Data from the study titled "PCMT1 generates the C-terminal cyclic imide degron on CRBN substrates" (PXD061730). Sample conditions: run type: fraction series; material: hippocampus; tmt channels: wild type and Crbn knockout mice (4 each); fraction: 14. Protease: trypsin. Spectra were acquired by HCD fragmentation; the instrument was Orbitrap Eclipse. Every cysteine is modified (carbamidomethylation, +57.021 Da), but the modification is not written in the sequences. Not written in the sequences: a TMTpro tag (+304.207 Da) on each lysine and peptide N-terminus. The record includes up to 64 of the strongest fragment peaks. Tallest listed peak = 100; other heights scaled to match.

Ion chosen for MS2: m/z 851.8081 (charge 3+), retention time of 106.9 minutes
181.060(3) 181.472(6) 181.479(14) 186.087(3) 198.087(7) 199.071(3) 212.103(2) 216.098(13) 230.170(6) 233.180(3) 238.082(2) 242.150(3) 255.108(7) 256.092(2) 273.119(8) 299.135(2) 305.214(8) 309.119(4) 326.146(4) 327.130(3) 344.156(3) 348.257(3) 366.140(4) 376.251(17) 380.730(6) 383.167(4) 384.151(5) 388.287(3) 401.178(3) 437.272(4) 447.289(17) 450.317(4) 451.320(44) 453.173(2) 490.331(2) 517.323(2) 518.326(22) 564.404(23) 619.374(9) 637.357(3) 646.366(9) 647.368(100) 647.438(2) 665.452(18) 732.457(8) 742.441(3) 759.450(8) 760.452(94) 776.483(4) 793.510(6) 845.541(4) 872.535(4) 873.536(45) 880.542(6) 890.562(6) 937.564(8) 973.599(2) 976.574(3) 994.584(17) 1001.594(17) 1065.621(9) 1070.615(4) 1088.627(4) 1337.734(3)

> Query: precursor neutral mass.
Result 2552.402 Da; calc: (m/z − 1.00728) × 3.

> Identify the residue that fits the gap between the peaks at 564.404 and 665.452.
With a residue mass of 101.048, threonine (T) matches the gap of 101.048.

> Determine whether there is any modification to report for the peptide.
None.

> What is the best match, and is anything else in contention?
AAAELLQSQGSQAGGSQTLK
Certainty: 99%

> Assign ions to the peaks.
451.320: y_1, 564.404: y_2, 665.452: y_3, 793.510: y_4, 880.542: y_5, 937.564: y_6, 994.584: y_7, 1065.621: y_8, 1337.734: y_11, 376.251: b_1, 447.289: b_2, 518.326: b_3, 647.368: b_4, 760.452: b_5, 873.536: b_6, 1001.594: b_7, 1088.627: b_8, 647.438: y_3-H2O, 776.483: y_4-NH3, 976.574: y_7-H2O, 742.441: b_5-H2O, 1070.615: b_8-H2O, 348.257: a_1, 490.331: a_3, 619.374: a_4, 732.457: a_5, 845.541: a_6, 973.599: a_7, 186.087: internal-QG, 198.087: internal-QS-H2O, 216.098: internal-QS, 242.150: internal-LQ, 255.108: internal-SQG-H2O, 273.119: internal-SQG, 326.146: internal-QSQ-H2O, 344.156: internal-QSQ, 401.178: internal-QSQG, 305.214: whole tag

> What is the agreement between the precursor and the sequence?
The theoretical value, m/z 851.8091, yields a relative error of -1.2 ppm.

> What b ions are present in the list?
b1, b2, b3, b4, b5, b6, b7 and b8.